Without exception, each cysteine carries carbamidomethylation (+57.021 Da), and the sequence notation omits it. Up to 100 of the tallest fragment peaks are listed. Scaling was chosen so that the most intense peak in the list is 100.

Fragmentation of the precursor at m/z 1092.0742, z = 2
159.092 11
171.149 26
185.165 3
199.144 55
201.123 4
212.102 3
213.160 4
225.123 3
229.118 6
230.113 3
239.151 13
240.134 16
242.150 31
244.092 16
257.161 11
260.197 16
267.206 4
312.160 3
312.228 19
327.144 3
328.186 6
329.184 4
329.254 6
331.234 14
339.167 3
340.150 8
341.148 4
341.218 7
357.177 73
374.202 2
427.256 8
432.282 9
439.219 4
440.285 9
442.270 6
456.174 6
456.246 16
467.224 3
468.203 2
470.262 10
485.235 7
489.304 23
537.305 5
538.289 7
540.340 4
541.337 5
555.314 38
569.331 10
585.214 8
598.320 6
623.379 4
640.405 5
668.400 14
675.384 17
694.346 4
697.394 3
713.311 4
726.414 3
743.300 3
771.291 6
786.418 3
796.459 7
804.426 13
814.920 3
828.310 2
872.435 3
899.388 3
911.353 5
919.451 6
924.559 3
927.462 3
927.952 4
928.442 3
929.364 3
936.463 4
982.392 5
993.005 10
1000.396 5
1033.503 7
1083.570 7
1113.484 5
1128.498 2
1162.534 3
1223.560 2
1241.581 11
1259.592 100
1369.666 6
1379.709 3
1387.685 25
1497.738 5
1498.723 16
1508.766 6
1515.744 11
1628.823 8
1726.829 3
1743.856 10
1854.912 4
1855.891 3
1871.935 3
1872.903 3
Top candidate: VVLQDIQKPENDEWGTALK (high, 99%)
Modified residues: none | Precursor error: +3.1 ppm | Matched intensity: 80% | Cleavages seen: 16 of 18 | Protein match: Ferritin (ftn-2, Q9TYS3) | Species: Caenorhabditis elegans | Neutral mass: 2182.134 Da
Interpreted peaks:
m/z 159.092: Imm-W
m/z 171.149: a2
m/z 185.165: VL-CO internal
m/z 199.144: b2
m/z 201.123: DI-CO internal
m/z 212.102: GTA-H2O internal
m/z 213.160: VL internal
m/z 229.118: DI internal
m/z 230.113: GTA internal
m/z 242.150: LQ internal
m/z 244.092: QD internal
m/z 257.161: QK internal
m/z 260.197: y2
m/z 312.228: b3
m/z 331.234: y3
m/z 341.148: PEN internal
m/z 341.218: VLQ internal
m/z 357.177: LQD internal
m/z 432.282: y4
m/z 440.285: b4
m/z 456.174: PEND internal
m/z 456.246: VLQD internal
m/z 470.262: LQDI internal
m/z 485.235: QDIQ internal
m/z 489.304: y5
m/z 537.305: b5-H2O
m/z 538.289: b5-NH3
m/z 555.314: b5
m/z 585.214: PENDE internal
m/z 640.405: a6
m/z 668.400: b6
m/z 675.384: y6
m/z 694.346: y12^2+
m/z 771.291: PENDEW internal
m/z 786.418: y7-H2O
m/z 796.459: b7
m/z 804.426: y7
m/z 814.920: y14^2+
m/z 872.435: y15^2+
m/z 919.451: y8
m/z 924.559: b8
m/z 927.462: y16-H2O^2+
m/z 927.952: y16-NH3^2+
m/z 936.463: y16^2+
m/z 993.005: y17^2+
m/z 1033.503: y9
m/z 1162.534: y10
m/z 1241.581: y11-H2O
m/z 1259.592: y11
m/z 1369.666: y12-H2O
m/z 1379.709: b12
m/z 1387.685: y12
m/z 1497.738: y13-H2O
m/z 1498.723: y13-NH3
m/z 1508.766: b13
m/z 1515.744: y13
m/z 1628.823: y14
m/z 1726.829: y15-NH3
m/z 1743.856: y15

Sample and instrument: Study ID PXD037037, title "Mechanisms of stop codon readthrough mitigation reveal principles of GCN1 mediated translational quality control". The study covers Caenorhabditis elegans and Homo sapiens. Peptides were generated by digestion with trypsin. The fragmentation method was HCD, and the measurements were made on Q Exactive HF.